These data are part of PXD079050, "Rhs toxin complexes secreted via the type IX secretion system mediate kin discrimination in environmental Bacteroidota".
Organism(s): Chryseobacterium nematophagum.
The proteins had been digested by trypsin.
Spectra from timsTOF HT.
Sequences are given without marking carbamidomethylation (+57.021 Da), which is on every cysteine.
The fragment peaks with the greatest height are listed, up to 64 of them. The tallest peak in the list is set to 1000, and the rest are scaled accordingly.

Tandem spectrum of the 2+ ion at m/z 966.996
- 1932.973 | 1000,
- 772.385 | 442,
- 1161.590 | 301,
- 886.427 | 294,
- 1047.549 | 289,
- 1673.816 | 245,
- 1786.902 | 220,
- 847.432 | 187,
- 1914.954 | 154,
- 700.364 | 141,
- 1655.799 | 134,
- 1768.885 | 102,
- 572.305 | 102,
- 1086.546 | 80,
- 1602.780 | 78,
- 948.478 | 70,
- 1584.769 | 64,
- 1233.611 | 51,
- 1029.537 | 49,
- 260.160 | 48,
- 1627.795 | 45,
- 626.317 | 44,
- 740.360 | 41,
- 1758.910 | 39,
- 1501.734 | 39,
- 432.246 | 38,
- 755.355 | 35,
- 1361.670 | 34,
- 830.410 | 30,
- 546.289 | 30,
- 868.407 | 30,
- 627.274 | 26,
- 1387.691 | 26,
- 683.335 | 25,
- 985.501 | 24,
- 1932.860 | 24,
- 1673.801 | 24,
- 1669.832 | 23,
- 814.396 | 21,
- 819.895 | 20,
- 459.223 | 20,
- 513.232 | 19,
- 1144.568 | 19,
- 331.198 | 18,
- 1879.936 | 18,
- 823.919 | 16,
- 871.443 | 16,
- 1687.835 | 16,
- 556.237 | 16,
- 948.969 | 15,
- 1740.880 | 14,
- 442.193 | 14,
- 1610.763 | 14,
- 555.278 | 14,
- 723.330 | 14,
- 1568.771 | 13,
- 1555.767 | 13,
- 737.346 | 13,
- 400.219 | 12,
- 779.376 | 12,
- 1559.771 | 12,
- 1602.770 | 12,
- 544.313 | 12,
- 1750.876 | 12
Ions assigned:
260.160 → y2 +LQ
331.198 → y3 +A
432.246 → y4 +T
546.289 → y5 +N
772.385 → y7 +PE
886.427 → y8 +N
985.501 → y9 +V
1086.546 → y10 +T
1233.611 → y11 +F
1361.670 → y12 +Q
459.223 → b4
572.305 → b5 +I
700.364 → b6 +Q
847.432 → b7 +F
948.478 → b8 +T
1047.549 → b9 +V
1161.590 → b10 +N
1387.691 → b12 +PE
1501.734 → b13 +N
1602.780 → b14 +T
1673.816 → b15 +A
1786.902 → b16 +L
755.355 → y7-17
442.193 → b4-17
555.278 → b5-17
683.335 → b6-17
830.410 → b7-17
1029.537 → b9-18
1144.568 → b10-17
1584.769 → b14-18
1655.799 → b15-18
1768.885 → b16-18
544.313 → a5
1758.910 → a16
1932.973 → p
400.219 → int(NTAL)
513.232 → int(PENTA)
626.317 → int(PENTAL)
Possible identities:
  SKENIQFTVNPENTALQ: confident
Modifications: none
Molecular formula: C83H133N23O30
Matched intensity: 87%
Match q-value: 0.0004
Specificity: one end was not made by the enzyme
Order not fixed by the main ion series: S1-N4, P11-E12